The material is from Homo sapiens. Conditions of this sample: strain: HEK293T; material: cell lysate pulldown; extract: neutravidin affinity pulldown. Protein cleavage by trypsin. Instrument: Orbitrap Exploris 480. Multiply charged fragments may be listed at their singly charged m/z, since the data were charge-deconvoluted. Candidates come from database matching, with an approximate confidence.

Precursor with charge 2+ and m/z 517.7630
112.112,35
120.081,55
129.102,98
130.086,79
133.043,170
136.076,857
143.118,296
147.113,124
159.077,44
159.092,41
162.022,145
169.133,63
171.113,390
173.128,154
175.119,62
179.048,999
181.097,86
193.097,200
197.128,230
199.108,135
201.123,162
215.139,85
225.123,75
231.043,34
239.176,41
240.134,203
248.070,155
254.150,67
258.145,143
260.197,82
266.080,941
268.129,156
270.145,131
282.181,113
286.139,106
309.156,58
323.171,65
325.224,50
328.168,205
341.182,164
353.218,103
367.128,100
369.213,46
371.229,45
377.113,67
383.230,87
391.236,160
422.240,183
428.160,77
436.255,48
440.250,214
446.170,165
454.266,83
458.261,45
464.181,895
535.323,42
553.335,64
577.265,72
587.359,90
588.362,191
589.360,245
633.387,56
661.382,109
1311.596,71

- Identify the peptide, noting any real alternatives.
  VASISLPTSC(+57.02)
Probability correct: 0.99

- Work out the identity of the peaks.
  179.048 is y1; 266.080 is y2; 367.128 is y3; 464.181 is y4; 577.265 is y5; 171.113 is b2; 258.145 is b3; 371.229 is b4; 458.261 is b5; 248.070 is y2-H2O; 446.170 is y4-H2O; 240.134 is b3-H2O; 353.218 is b4-H2O; 440.250 is b5-H2O; 553.335 is b6-H2O; 143.118 is a2; 159.077 is AS internal; 173.128 is SI-CO internal; 181.097 is PT-H2O internal; 199.108 is PT internal; 201.123 is SI internal; 268.129 is PTS-H2O internal; 286.139 is PTS internal; 133.043 is Imm-C(cam)